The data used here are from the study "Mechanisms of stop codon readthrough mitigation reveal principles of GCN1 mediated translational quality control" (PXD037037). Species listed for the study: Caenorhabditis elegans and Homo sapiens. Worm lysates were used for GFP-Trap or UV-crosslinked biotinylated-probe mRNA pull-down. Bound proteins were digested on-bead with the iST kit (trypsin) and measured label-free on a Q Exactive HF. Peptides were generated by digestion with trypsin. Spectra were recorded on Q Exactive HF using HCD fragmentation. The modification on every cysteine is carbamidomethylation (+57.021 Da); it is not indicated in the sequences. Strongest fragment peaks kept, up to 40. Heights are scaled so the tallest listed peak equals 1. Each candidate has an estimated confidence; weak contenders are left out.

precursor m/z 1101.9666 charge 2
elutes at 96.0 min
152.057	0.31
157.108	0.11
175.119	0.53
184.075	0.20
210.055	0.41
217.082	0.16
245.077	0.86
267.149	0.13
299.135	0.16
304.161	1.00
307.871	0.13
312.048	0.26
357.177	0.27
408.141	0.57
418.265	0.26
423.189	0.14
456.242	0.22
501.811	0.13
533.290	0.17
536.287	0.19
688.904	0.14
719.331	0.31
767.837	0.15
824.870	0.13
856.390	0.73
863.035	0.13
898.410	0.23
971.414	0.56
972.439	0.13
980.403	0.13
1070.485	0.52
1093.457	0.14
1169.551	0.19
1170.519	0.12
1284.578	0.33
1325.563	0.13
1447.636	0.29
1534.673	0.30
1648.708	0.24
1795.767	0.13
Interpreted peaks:
y2: 304.161
b2: 245.077
y7: 856.390
b3: 408.141
y8: 971.414
y1: 175.119
y9: 1070.485
y11: 1284.578
y6: 719.331
y13: 1534.673
y12: 1447.636
y14: 1648.708
y10: 1169.551
a2: 217.082
y13++: 767.837
precursor-NH3++: 1093.457
y15: 1795.767
y14++: 824.870
y1-H2O: 157.108
Likeliest peptide: DEYFNSYDVVDHNSVDER
P(correct): 0.99
PTMs: none | Precursor mass error: +2.2 ppm | Explained intensity: 64% | Measured neutral mass: 2201.919 Da | Order not shown by the fragments: D1-E2, N13-D16